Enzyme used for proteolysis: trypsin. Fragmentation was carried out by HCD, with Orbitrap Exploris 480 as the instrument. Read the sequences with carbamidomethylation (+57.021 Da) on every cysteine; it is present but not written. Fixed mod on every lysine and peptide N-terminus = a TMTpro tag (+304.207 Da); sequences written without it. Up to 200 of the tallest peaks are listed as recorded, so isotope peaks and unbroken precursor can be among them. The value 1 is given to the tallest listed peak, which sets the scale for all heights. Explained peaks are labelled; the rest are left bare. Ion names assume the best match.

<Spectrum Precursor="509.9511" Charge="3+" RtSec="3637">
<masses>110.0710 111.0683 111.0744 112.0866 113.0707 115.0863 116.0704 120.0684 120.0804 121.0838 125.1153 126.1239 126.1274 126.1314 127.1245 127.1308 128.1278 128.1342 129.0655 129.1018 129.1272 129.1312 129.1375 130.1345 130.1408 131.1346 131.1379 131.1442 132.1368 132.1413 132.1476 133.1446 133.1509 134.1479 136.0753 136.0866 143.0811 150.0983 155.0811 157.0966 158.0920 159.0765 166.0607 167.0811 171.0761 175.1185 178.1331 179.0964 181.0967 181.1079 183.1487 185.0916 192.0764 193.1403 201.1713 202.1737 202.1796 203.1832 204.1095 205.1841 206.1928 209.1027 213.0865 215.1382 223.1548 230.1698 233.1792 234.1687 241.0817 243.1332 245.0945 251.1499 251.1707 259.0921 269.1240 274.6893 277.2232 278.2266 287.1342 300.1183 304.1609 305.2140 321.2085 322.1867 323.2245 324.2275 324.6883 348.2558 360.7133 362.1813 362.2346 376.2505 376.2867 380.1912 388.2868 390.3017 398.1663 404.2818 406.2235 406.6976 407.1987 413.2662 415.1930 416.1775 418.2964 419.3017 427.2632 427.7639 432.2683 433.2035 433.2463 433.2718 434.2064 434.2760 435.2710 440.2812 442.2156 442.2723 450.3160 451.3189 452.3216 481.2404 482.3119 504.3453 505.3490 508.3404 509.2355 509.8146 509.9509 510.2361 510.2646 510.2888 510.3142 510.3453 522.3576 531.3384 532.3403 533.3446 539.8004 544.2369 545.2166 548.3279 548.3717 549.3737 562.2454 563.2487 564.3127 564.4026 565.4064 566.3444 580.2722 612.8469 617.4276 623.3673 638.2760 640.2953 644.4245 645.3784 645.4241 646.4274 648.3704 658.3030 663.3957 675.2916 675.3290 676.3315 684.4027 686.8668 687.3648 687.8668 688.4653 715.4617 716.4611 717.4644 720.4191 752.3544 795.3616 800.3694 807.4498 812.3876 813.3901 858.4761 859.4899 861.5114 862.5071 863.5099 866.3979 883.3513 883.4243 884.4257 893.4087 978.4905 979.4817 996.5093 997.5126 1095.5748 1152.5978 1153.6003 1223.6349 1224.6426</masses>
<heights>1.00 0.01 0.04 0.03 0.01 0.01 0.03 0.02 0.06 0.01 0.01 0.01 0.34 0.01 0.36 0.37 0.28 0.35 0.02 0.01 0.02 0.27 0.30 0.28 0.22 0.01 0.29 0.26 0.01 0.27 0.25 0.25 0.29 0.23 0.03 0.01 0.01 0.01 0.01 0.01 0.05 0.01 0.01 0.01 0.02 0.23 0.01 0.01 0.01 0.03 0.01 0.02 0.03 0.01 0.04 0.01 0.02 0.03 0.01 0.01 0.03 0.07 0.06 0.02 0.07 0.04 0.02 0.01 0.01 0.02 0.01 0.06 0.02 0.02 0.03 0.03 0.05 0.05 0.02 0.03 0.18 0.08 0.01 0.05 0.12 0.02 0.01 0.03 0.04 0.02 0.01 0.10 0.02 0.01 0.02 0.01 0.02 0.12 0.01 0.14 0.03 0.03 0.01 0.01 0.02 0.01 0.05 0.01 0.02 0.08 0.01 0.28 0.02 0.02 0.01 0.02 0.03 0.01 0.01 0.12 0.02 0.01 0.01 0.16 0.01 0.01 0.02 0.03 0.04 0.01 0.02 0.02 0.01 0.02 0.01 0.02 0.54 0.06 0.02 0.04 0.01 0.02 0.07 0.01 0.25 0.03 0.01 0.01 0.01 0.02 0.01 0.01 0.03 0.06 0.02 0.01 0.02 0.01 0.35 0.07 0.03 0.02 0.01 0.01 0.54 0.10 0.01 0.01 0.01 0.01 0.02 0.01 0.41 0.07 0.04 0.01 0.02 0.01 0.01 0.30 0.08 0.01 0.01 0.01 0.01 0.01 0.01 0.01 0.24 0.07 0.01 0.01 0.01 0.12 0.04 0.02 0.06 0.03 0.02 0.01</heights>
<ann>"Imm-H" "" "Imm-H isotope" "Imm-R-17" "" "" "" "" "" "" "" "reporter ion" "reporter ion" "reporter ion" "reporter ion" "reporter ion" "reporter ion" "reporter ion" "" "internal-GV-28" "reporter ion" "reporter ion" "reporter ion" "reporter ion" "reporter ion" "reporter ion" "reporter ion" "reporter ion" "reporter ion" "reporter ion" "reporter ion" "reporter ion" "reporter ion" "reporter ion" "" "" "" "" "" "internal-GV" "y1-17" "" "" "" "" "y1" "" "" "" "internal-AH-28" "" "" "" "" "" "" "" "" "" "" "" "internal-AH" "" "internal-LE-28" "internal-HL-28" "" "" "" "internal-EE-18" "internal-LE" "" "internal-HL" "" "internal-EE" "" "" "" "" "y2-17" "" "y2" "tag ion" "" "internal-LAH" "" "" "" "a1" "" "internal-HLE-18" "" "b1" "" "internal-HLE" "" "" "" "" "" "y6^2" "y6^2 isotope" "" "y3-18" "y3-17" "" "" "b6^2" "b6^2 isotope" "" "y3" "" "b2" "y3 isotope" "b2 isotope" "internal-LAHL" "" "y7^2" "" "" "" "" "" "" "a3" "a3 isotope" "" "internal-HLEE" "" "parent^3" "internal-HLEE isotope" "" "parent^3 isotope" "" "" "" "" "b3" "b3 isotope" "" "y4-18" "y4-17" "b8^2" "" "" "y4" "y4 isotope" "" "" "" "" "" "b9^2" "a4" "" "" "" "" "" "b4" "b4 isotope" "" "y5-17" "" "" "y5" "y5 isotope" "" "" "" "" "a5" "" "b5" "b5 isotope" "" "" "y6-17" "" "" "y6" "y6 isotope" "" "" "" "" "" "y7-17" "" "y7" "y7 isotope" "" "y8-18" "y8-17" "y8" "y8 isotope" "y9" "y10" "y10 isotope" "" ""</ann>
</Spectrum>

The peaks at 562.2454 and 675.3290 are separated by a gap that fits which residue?
Here the gap is 113.0836, a match for leucine or isoleucine (L/I) with its residue mass of 113.0841.

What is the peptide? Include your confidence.
AGVLAHLEEER
Match confidence: secure, 99%

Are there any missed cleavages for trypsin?
No, none.

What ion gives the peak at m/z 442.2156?
Peak at m/z 442.2156, assigned y7^2: the last 7 residues (AHLEEER), charge 2+.